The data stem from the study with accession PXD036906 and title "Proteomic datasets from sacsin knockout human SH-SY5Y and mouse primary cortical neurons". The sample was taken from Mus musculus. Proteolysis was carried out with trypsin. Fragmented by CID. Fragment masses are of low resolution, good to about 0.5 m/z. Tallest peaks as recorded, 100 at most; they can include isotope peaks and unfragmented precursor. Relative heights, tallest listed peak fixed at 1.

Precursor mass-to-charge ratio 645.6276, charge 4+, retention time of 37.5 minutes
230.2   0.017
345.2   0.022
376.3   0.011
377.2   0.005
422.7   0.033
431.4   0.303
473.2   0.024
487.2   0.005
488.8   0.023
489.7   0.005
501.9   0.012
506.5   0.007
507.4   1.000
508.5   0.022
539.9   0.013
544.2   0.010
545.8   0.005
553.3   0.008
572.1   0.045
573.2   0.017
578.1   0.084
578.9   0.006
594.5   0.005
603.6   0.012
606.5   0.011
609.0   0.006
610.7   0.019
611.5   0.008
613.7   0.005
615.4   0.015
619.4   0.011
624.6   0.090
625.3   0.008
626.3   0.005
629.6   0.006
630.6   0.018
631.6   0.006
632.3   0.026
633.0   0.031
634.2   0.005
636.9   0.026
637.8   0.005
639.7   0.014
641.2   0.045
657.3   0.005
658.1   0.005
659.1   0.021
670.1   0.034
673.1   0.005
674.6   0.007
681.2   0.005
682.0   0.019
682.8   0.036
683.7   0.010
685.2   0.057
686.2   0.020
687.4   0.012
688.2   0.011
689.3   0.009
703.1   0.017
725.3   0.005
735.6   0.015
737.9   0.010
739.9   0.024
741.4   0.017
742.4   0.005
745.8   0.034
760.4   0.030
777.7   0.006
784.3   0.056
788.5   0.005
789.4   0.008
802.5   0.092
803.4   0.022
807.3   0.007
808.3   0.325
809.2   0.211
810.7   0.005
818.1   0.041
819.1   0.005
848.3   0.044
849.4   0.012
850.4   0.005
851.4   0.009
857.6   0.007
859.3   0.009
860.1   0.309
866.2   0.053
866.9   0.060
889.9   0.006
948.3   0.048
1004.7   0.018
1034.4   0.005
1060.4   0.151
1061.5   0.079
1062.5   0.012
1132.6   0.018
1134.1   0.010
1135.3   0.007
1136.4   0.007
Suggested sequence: [TMT6plex]-DQVIYPDGK[TMT6plex]EDQK[TMT6plex]K[TMT6plex], probability 99%
Calculated monoisotopic mass: 2578.4778 Da | Precursor mass error: +1.4 ppm | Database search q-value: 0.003 | Source protein: ATP-binding cassette sub-family D member 3 (Abcd3, P55096)
Labelled peaks: y7³⁺ (507.4), b11²⁺ (860.1), y3²⁺ (431.4), b7 (1060.4), b10²⁺ (802.5), y9³⁺ (578.1), b7 isotope (1061.5), b4 (685.2), precursor-H2O⁴⁺ (641.2), b5 (848.3), y8²⁺ (818.1), y13³⁺ (745.8), y11³⁺ (670.1), y7²⁺ (760.4), b2 (473.2), y4²⁺ (488.8), b1 (345.2), b4 isotope (686.2), b5 isotope (849.4)